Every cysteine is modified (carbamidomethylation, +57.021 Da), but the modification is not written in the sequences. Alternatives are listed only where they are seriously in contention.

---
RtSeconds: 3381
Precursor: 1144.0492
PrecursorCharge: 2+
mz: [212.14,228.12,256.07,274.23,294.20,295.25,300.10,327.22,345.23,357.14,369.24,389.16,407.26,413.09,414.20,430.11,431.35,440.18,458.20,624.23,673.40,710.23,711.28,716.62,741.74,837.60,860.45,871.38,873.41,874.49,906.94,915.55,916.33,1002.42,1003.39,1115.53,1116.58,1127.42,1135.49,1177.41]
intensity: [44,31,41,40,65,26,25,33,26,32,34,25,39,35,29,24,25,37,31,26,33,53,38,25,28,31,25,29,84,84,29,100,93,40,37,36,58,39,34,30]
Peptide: LADGTPNGM(+15.99)EGLLEYSTDLFK
Match confidence: good
Molecular formula: C100H155N23O36S
Calculated monoisotopic mass: 2286.0726 Da
Matched intensity: 37%
Protein match: Dimodular nonribosomal peptide synthase (dhbF, P45745)
Residues: 1440-1460
Observed mass: 2286.084 Da
Ions assigned:
y16(2+): 915.55
y7: 873.41
y2: 294.20
y6: 710.23
y8 or b10: 1002.42
y3: 407.26
b5-H2O: 440.18
y9: 1115.53
b4: 357.14
b5: 458.20
b3: 300.10
y3-H2O: 389.16
a5: 430.11

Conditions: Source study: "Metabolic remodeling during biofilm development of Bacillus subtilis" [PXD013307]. Origin (species): Bacillus subtilis subsp. subtilis NCIB 3610 = ATCC 6051 = DSM 10. The sample was digested using trypsin. Fragmentation method: HCD. Fragment masses are of low resolution, good to about 0.5 m/z.